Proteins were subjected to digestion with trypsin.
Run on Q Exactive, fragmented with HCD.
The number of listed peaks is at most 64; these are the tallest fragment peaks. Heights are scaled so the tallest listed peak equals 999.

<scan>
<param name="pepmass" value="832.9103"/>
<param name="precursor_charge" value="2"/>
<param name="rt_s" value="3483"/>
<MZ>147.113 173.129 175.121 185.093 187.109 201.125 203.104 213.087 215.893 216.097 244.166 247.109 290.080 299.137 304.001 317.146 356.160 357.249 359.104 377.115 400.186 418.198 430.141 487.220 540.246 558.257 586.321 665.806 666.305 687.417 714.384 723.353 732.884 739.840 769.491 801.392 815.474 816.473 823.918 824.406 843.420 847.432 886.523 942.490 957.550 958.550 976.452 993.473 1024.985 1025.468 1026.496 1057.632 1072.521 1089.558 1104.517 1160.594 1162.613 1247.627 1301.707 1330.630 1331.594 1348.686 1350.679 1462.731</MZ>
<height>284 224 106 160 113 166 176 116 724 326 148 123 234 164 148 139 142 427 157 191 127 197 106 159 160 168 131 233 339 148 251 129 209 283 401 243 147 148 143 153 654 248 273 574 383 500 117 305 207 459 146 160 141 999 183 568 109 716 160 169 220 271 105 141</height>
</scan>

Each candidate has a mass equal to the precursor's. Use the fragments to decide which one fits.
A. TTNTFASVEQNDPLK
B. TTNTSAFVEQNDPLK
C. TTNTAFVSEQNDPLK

Select B (TTNTSAFVEQNDPLK).

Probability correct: 0.99
Identified fragments: 147.113 is y1 | 357.249 is y3 | 586.321 is y5 | 714.384 is y6 | 843.420 is y7 | 942.490 is y8 | 1089.558 is y9 | 1160.594 is y10 | 1247.627 is y11 | 1348.686 is y12 | 1462.731 is y13 | 203.104 is b2 | 317.146 is b3 | 418.198 is b4 | 1072.521 is y9-NH3 | 723.353 is y13-NH3^2+ | 185.093 is b2-H2O | 299.137 is b3-H2O | 400.186 is b4-H2O | 487.220 is b5-H2O | 558.257 is b6-H2O | 824.406 is parent-NH3^2+ | 213.087 is int DP | 216.097 is int TN